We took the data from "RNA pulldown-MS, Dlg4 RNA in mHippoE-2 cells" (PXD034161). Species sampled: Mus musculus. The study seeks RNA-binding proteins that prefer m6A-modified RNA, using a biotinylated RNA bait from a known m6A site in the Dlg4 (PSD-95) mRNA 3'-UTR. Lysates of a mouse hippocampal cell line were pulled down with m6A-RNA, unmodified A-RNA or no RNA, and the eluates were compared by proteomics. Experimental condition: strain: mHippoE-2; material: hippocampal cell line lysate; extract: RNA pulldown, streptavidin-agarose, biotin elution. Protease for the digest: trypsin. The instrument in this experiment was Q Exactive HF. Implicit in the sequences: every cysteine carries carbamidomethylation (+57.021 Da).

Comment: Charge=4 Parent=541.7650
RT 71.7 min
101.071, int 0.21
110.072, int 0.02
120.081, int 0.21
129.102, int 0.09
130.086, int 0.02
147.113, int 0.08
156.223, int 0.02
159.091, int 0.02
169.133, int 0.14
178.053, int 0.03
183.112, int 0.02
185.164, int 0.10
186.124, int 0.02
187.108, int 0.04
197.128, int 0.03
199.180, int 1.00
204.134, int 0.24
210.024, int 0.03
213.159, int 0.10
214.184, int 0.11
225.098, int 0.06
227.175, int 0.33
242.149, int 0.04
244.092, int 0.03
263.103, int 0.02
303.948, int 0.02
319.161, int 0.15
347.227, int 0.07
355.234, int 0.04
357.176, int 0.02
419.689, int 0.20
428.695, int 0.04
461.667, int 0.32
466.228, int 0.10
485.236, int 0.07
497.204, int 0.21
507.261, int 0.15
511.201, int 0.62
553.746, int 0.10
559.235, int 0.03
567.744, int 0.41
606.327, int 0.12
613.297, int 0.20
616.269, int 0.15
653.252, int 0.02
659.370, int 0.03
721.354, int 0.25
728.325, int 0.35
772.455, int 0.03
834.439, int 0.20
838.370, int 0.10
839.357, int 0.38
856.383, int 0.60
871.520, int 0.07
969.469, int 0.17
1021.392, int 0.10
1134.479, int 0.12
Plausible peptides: {"SHNDEHSDVLPVLDVCSLK": "confident"}
Modifications: only the fixed ones | Precursor error: +2.0 ppm | Share of listed intensity explained: 33% | Bond coverage: 11 of 18 | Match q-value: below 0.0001 | Protein match: E3 ubiquitin-protein ligase UBR5 (Ubr5, Q80TP3) | Position in protein: 1921-1939 | Species: Mus musculus | Measured neutral mass: 2163.031 Da | Order not fixed by the main ion series: S1-H2, N3-D8, S17-L18
Fragment ions: 147.113 [y1]; 347.227 [y3]; 507.261 [y4]; 606.327 [y5]; 721.354 [y6]; 834.439 [y7]; 225.098 [b2]; 461.667 [b8++]; 1021.392 [b9]; 511.201 [b9++]; 1134.479 [b10]; 567.744 [b10++]; 616.269 [b11++]; 129.102 [y1-H2O]; 130.086 [y1-NH3]; 559.235 [b10-NH3++]; 110.072 [imm(H)]